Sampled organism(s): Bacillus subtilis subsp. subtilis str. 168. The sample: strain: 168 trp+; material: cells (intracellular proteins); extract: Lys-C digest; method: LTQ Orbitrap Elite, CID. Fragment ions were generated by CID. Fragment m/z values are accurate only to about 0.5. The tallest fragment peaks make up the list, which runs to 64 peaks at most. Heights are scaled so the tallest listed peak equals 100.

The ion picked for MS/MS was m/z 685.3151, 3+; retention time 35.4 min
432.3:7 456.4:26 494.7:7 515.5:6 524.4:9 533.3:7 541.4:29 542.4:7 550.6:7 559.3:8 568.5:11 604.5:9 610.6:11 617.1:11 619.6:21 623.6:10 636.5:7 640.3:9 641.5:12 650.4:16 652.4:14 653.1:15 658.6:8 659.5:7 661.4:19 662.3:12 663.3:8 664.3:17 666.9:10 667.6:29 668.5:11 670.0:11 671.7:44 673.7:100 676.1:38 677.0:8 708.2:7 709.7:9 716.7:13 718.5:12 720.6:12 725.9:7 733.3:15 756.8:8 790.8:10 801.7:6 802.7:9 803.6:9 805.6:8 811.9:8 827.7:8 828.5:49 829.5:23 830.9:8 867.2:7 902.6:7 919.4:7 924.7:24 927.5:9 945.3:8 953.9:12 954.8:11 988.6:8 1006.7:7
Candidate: TSNETAEWEDGNTYPVIK (near certain, 99%)
Mods: none | Molecular formula: C89H132N22O34 | Matched intensity: 20% | Backbone bonds with an ion: 9 of 17 | Source protein: Large ribosomal subunit protein bL31B (rpmE2, O34967) | Organism: Bacillus subtilis | Measured neutral mass: 2052.923 Da
Assigned peaks: b4 (432.3), y4 (456.4), b5 (533.3), y10²⁺ (568.5), b6 (604.5), y5 (619.6), y11²⁺ (661.4), b13²⁺ (718.5), y6 (720.6), y12²⁺ (725.9), b7 (733.3), y14²⁺ (811.9), b8 (919.4), y9-H2O (988.6), y9 (1006.7)